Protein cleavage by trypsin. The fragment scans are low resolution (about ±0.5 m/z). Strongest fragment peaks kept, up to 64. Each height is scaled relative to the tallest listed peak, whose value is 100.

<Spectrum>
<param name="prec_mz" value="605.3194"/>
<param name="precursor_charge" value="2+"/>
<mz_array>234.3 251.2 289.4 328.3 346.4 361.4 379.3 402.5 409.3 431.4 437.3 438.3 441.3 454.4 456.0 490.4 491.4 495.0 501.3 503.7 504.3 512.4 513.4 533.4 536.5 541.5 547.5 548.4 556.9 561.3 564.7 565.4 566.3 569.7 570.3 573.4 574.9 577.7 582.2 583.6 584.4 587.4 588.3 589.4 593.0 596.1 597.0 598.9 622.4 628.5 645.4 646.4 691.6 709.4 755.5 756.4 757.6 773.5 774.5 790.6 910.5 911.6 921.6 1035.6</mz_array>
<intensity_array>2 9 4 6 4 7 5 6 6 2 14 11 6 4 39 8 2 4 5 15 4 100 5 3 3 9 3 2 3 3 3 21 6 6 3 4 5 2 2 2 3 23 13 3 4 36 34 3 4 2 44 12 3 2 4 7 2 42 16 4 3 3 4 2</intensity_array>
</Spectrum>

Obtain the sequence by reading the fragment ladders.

The precursor ion at m/z 605.3194 carries charge 2+, so its neutral mass is 1208.624 Da.

Starting from water plus a proton (19.018), the y series reads from the C-terminus:
y2 289.4: +270.4 = a gap (could be N + R, in either order)
y3 402.5: +113.1 = L/I
y4 501.3: +98.8 = V
y6 645.4: +144.1 = a gap (could be G + S, in either order)
y7 773.5: +128.1 = K/Q
y8 910.5: +137.0 = H
MH+ exceeds the last y ion by 299.1, corresponding to a gap (could be L/I + W, in either order)

From a start of one proton (1.007), the b ions read from the N-terminal end:
b 437.3: +436.3 = a gap, left open
b 565.4: +128.1 = K/Q
b 622.4: +57.0 = G
b 709.4: +87.0 = S
b 921.6: +212.2 = a gap (could be D + P, or L/I + V, in either order)
b 1035.6: +114.0 = N
The whole peptide (MH+ - H2O) lies 156.0 above the last b ion, matching R

Partial sequence: {299.1}H(K/Q)GSVLNR. Leu and Ile weigh the same, so both are written L.

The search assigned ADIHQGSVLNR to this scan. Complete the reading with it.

ADI accounts for the 299.1 gap (calc. 299.148).
Its calculated mass is 1208.626 Da, and the precursor gives 1208.624.

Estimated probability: 0.99
What each peak is: y2 289.4, y3 402.5, y4 501.3, y6 645.4, y7 773.5, y8 910.5, y8^2+ 456.0, y9^2+ 512.4, b4 437.3, b5 565.4, b6 622.4, b7 709.4, b9 921.6, b10 1035.6, y6-NH3 628.5, y7-H2O 755.5, y7-NH3 756.4, a4 409.3, precursor-H2O^2+ 596.1, b5 iso1 566.3, y6 iso1 646.4, y7-NH3 iso1 757.6, y7 iso1 774.5